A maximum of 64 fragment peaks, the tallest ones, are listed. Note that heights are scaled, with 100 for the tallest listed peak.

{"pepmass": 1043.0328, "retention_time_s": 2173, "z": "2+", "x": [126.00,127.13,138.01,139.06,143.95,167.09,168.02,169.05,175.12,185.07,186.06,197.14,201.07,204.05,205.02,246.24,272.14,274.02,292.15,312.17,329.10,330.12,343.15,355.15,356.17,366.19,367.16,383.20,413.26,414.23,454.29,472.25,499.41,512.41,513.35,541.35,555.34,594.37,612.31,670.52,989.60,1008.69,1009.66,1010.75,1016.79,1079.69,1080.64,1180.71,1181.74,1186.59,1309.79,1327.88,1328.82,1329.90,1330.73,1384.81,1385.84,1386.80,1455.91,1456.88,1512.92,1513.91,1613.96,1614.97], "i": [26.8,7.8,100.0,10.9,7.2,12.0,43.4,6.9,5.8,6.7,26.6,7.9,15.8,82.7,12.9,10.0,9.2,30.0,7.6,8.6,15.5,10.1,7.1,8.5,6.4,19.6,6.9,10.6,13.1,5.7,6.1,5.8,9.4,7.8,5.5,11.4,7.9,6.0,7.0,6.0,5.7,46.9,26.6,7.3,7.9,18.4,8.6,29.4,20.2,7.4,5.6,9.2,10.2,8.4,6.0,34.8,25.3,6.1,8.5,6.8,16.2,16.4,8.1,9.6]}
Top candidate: EAEAATGAGFTAPQIELVGPR
Probability correct: 50%
Alternatives: EAEAATGAGFTAPQLELVGPR 50%
Precursor neutral mass: 2084.051 Da
Peak identities (first sequence):
m/z 175.12: y(1)+
m/z 201.07: b(2)+
m/z 272.14: y(2)+
m/z 312.17: b(3)-H2O+ or y(3)-NH3+
m/z 329.10: y(3)+
m/z 383.20: b(4)-H2O+
m/z 454.29: b(5)-H2O+
m/z 472.25: b(5)+
m/z 541.35: y(5)+
m/z 555.34: b(6)-H2O+
m/z 612.31: b(7)-H2O+
m/z 670.52: y(6)+
m/z 1008.69: y(9)+
m/z 1009.66: y(9)+ M+1
m/z 1079.69: y(10)+
m/z 1080.64: y(10)+ M+1
m/z 1180.71: y(11)+
m/z 1181.74: y(11)+ M+1
m/z 1309.79: y(12)-H2O+
m/z 1327.88: y(12)+
m/z 1384.81: y(13)+
m/z 1385.84: y(13)+ M+1
m/z 1455.91: y(14)+
m/z 1456.88: y(14)+ M+1
m/z 1512.92: y(15)+
m/z 1513.91: y(15)+ M+1
m/z 1613.96: y(16)+
m/z 1614.97: y(16)+ M+1

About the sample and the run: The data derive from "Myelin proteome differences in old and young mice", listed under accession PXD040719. organism=Mus musculus. The study asks how the peripheral nerve myelin proteome changes with ageing in mice. Myelin fractions were isolated from pooled sciatic nerves of young (2-3 months) and old (18 months) mice, with three pools per age, and analysed by label-free proteomics. Conditions of this sample: strain: C57BL/6J; material: sciatic nerve myelin fraction (pooled nerves); extract: myelin isolated by sucrose gradient ultracentrifugation. Digestion protease: trypsin. How were the spectra acquired? On Orbitrap Fusion Lumos, using HCD. Fragments were measured at unit resolution, so match them within 0.5 m/z.